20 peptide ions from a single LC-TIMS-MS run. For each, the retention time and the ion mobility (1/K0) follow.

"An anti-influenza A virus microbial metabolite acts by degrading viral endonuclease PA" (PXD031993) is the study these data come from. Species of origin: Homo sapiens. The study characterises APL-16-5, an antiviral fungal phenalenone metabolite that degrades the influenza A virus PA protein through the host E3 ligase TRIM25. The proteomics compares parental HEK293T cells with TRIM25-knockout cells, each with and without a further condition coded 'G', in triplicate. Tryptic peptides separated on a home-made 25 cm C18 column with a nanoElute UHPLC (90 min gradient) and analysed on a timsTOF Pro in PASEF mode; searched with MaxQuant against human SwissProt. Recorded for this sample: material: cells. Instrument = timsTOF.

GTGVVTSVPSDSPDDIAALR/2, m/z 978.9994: 50.8 min, 1/K0 1.154
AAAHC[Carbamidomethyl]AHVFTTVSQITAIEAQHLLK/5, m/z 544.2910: 60.8 min, 1/K0 0.913
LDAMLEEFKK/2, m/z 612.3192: 38.0 min, 1/K0 0.957
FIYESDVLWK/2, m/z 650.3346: 61.6 min, 1/K0 0.966
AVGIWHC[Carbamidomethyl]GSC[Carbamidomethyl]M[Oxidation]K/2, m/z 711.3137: 18.3 min, 1/K0 1.002
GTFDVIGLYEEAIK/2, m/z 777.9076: 81.4 min, 1/K0 1.044
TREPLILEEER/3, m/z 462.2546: 28.9 min, 1/K0 0.786
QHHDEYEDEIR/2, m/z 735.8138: 9.0 min, 1/K0 0.992
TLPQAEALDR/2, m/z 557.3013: 25.8 min, 1/K0 0.882
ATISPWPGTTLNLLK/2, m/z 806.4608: 76.3 min, 1/K0 1.077
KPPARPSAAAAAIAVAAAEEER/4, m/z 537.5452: 41.0 min, 1/K0 0.911
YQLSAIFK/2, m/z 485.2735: 52.6 min, 1/K0 0.841
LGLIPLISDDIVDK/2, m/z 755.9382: 83.0 min, 1/K0 1.061
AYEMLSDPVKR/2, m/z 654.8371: 28.1 min, 1/K0 1.001
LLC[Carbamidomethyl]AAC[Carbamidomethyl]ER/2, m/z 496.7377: 13.7 min, 1/K0 0.845
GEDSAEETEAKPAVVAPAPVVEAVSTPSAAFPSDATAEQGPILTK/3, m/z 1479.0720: 70.3 min, 1/K0 1.315
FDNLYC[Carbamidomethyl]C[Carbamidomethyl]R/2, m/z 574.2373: 25.2 min, 1/K0 0.893
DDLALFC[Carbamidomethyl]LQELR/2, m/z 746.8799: 78.6 min, 1/K0 1.033
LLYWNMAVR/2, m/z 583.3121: 61.9 min, 1/K0 0.910
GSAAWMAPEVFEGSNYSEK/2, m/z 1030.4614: 60.9 min, 1/K0 1.180